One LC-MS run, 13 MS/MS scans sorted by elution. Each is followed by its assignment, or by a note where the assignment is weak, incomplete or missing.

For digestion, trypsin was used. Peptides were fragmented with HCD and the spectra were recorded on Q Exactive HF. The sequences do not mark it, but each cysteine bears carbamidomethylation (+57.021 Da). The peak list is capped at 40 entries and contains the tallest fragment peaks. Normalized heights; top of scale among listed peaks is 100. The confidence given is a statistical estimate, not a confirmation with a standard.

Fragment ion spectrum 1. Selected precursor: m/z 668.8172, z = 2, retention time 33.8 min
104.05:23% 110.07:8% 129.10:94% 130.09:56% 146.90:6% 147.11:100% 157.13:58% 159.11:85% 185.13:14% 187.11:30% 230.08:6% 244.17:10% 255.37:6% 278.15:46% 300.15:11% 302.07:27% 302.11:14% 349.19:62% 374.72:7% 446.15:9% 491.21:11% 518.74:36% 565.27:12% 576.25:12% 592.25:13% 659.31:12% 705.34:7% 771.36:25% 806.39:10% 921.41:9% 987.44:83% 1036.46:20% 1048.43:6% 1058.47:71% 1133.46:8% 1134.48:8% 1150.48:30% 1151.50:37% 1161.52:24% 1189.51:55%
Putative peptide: AIDAERDTDAMK selected as M+1
Confidence in the match: 0.99
Other candidates: none found
Fragment assignments:
mz,ion
147.11,y_1
129.10,y_1-H2O
987.44,b_9
1058.47,b_10
349.19,y_3
157.13,a_2
130.09,y_1-NH3
1189.51,b_11
278.15,y_2
1151.50,y_10
518.74,y_9++
771.36,b_7
1161.52,a_11
104.05,imm(M)
185.13,b_2
576.25,y_10++
565.27,y_5
300.15,b_3
1134.48,y_10-NH3

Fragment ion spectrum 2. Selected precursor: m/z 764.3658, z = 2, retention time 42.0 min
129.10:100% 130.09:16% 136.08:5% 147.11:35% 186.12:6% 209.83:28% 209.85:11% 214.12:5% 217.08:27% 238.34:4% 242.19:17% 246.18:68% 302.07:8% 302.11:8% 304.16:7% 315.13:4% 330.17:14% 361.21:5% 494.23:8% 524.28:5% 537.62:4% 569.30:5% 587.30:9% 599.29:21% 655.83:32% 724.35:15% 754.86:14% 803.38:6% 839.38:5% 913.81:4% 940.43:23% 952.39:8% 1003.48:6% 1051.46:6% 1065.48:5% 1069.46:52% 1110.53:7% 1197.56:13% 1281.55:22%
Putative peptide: TDIKETDEAYDVK selected as M+1
Confidence in the match: 0.99
Other candidates: none found
Fragment assignments:
mz,ion
129.10,y_1-H2O
246.18,y_2
1069.46,y_9
147.11,y_1
655.83,y_11++
217.08,b_2
940.43,y_8
1281.55,b_11
599.29,y_10++
242.19,int. IK
130.09,y_1-NH3
724.35,y_6
330.17,b_3
754.86,prec-H2O++
1197.56,y_10
587.30,b_5
1051.46,y_9-H2O
803.38,b_7
839.38,y_7
361.21,y_3
136.08,imm(Y)
524.28,y_4
569.30,b_5-H2O

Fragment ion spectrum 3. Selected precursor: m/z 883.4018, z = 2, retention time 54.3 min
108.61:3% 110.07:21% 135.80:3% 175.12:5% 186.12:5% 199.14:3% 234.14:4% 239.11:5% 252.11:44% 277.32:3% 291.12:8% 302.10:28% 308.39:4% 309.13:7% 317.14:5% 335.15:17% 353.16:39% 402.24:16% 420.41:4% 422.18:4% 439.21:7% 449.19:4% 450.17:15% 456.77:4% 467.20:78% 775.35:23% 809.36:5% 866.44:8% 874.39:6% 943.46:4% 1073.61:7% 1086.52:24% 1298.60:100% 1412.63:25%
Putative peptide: NTHNPDGYSYVDLNR selected as M+1
Confidence in the match: 0.99
Other candidates: none found
Fragment assignments:
mz,ion
1298.60,y_11
467.20,b_4
252.11,int. HN
353.16,b_3
1412.63,y_12
1086.52,y_9
775.35,y_13++
110.07,imm(H)
335.15,b_3-H2O
402.24,y_3
450.17,b_4-NH3
866.44,y_7
439.21,a_4
874.39,prec-NH3++
239.11,int. TH
175.12,y_1
449.19,b_4-H2O

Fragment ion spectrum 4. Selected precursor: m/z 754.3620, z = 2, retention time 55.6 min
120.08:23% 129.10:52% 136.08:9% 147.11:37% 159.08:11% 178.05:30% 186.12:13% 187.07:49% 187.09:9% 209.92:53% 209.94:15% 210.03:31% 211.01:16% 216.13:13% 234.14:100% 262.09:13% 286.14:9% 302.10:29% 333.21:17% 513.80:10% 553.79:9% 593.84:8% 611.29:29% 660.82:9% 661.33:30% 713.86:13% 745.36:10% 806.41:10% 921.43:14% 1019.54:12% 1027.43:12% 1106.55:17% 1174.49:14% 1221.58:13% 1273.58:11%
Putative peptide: GEVDGKDYYFVSK selected as M+1
Confidence in the match: 0.99
Other candidates: none found
Fragment assignments:
mz,ion
234.14,y_2
129.10,y_1-H2O
187.07,b_2
147.11,y_1
661.33,y_11++ isotope
611.29,y_10++
120.08,imm(F)
1106.55,y_9
333.21,y_3
921.43,y_7
1174.49,b_10
1221.58,y_10
186.12,int. GK
216.13,y_2-H2O
1027.43,b_9
1273.58,b_11
159.08,a_2
806.41,y_6
660.82,y_11++
136.08,imm(Y)
286.14,b_3

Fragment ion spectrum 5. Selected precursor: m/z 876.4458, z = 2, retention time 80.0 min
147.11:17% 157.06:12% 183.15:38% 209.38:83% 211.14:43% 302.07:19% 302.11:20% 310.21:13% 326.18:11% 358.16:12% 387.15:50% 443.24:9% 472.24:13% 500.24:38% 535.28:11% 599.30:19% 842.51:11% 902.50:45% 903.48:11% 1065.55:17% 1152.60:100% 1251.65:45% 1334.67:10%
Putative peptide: SSDPIVSYGQLDQTIK selected as M+1
Confidence in the match: 0.90
Other candidates: none found
Fragment assignments:
mz,ion
1152.60,y_10
387.15,b_4
902.50,y_8
1251.65,y_11
211.14,int. PI
500.24,b_5
183.15,int. PI-CO
599.30,b_6
147.11,y_1
1065.55,y_9
472.24,a_5
310.21,int. PIV
157.06,b_2-H2O
443.24,y_8-NH3++

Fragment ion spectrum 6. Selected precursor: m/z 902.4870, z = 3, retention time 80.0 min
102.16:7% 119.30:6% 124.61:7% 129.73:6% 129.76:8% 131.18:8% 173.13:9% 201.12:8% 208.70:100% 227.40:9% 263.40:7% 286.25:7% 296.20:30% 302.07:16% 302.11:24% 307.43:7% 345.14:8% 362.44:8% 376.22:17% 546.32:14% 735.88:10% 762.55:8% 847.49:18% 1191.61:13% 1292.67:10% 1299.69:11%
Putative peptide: VTIVTGDRDLTQLTTNETTVAVTQK selected as M+1
Confidence in the match: 0.90
Other candidates: none found
Fragment assignments:
mz,ion
296.20,b_3-H2O
847.49,y_8
376.22,y_3
546.32,y_5
1191.61,y_11
1299.69,b_12
1292.67,y_12
173.13,a_2
201.12,b_2

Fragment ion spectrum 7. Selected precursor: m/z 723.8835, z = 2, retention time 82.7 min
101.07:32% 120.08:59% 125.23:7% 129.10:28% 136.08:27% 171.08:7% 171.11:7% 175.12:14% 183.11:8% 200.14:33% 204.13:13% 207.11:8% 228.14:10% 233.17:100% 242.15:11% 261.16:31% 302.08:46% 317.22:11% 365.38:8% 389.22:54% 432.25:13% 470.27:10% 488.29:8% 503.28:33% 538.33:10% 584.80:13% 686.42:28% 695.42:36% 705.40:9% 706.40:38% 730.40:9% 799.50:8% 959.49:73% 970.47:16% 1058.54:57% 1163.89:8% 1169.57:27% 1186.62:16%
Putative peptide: FIQVNN[Deamidated]NLADLGK
Confidence in the match: 0.55
Other candidates: FIQVN[Deamidated]NNLADLGK [0.25]; FIQVNNN[Deamidated]LADLGK [0.15]
Positional isomers that this scan does not fully resolve.
Fragment assignments under the best match:
mz,ion
233.17,a_2
959.49,y_9
120.08,imm(F)
1058.54,y_10
389.22,b_3
503.28,y_5
101.07,imm(Q)
261.16,b_2
129.10,y_1-H2O
1169.57,y_11-NH3
1186.62,y_11
204.13,y_2
432.25,y_4
584.80,y_11-H2O++
242.15,int. IQ
317.22,y_3
470.27,b_4-H2O
730.40,y_7
488.29,b_4
171.11,int. LG

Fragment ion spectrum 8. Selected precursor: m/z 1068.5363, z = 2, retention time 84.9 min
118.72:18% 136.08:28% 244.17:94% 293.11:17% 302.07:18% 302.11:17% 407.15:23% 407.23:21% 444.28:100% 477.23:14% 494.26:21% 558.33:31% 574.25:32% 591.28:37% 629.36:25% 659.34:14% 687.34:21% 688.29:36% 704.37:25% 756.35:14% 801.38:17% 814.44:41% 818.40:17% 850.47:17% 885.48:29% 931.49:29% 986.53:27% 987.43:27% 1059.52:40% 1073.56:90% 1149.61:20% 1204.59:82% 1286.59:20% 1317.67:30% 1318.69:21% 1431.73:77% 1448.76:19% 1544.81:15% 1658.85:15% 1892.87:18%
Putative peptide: IAYENINLMSTAGQANPSLK selected as M+1
Confidence in the match: 0.90
Other candidates: none found
Fragment assignments:
mz,ion
444.28,y_4
1073.56,y_11
1204.59,y_12
1431.73,y_14
814.44,y_8
1059.52,prec-NH3++
591.28,b_5
574.25,b_5-NH3
558.33,y_5
885.48,y_9
931.49,b_8
136.08,imm(Y)
986.53,y_10
629.36,y_6
704.37,b_6
407.15,int. YEN
687.34,b_6-NH3
293.11,int. YE
801.38,b_7-NH3
818.40,b_7
1544.81,y_15
1658.85,y_16
659.34,y_13++
477.23,b_4

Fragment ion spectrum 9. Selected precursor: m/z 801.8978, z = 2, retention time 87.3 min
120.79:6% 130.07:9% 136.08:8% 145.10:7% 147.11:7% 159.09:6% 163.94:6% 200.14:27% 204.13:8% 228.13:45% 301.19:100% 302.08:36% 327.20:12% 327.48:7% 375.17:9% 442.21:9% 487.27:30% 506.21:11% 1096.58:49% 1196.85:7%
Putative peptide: VGAM[Oxidation]MPNGEVIWPGK selected as M+1
Confidence in the match: 0.70
Other candidates: VGAMM[Oxidation]PNGEVIWPGK selected as M+1 [0.25]
Positional isomers that this scan does not fully resolve.
Fragment assignments under the best match:
mz,ion
301.19,y_3
1096.58,y_10
228.13,b_3
487.27,y_4
200.14,a_3
506.21,b_5
375.17,b_4
204.13,y_2
147.11,y_1
159.09,imm(W)

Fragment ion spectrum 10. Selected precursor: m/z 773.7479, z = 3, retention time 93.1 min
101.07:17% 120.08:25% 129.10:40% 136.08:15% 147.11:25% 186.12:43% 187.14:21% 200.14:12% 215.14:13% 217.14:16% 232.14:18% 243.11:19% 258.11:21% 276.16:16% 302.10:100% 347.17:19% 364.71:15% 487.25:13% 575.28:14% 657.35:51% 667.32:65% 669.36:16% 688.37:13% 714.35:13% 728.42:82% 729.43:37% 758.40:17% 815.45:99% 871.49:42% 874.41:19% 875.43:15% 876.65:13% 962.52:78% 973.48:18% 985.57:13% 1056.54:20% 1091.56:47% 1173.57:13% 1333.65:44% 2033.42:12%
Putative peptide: TKEQAVTILNQEFSPIEIEK selected as M+2
Confidence in the match: 0.98
Other candidates: none found
Fragment assignments:
mz,ion
815.45,y_7
728.42,y_6
962.52,y_8
657.35,b_6
1091.56,y_9
1333.65,y_11
871.49,b_8
129.10,y_1-H2O
147.11,y_1
120.08,imm(F)
187.14,int. TI-CO
258.11,int. EQ
243.11,int. NQ
758.40,b_7
101.07,imm(Q)
669.36,b_12-H2O++
276.16,y_2
364.71,y_6++
215.14,int. TI
487.25,b_4

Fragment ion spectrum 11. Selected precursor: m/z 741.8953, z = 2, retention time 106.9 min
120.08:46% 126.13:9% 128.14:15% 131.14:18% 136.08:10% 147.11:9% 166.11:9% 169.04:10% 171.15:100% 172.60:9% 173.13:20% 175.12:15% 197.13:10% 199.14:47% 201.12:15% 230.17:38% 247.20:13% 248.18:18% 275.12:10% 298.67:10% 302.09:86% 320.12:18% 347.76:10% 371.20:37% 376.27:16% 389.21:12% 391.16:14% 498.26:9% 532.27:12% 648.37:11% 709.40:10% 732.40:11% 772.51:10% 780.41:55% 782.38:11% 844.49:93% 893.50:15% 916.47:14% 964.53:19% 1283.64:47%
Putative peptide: VVGDFAIFMIQNK selected as M+1
Confidence in the match: 0.99
Other candidates: none found
Fragment assignments:
mz,ion
171.15,a_2
780.41,y_6
199.14,b_2
1283.64,y_11
120.08,imm(F)
371.20,b_4
964.53,y_8
320.12,int. GDF
893.50,y_7
391.16,int. GDFA
389.21,y_3
732.40,prec-H2O++
147.11,y_1

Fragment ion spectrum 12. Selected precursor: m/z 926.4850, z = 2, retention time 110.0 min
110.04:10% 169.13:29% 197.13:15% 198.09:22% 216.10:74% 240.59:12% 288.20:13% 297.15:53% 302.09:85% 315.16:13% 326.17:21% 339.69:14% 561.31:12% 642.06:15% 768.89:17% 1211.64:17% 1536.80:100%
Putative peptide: NTVPVELTWDTSTLFK selected as M+1
Confidence in the match: 0.60
Other candidates: none found
Fragment assignments:
mz,ion
1536.80,y_13
216.10,b_2
297.15,b_3-H2O
169.13,int. VP-CO
198.09,b_2-H2O
326.17,int. PVE
1211.64,y_10
768.89,y_13++
197.13,int. VP
315.16,b_3

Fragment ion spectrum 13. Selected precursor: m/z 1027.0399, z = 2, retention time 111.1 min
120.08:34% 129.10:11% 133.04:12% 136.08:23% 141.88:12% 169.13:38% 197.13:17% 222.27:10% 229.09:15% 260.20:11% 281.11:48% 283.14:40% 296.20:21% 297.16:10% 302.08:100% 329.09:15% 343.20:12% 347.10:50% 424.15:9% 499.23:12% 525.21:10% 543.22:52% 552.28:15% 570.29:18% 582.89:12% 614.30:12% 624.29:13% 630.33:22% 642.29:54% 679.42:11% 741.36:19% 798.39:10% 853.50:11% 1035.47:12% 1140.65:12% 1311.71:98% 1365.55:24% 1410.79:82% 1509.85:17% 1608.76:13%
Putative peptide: EGCPVVVGNIPEEALEVIK selected as M+1
Confidence in the match: 0.90
Other candidates: none found
Fragment assignments:
mz,ion
1311.71,y_12
1410.79,y_13
642.29,b_6
543.22,b_5
347.10,b_3
169.13,int. PV-CO
296.20,int. PVV
741.36,b_7
197.13,int. PV
1509.85,y_14
329.09,b_3-H2O
614.30,a_6
133.04,imm(C(cam))
1140.65,y_10
853.50,y_16++
129.10,y_1-H2O
260.20,y_2
798.39,b_8
525.21,b_5-H2O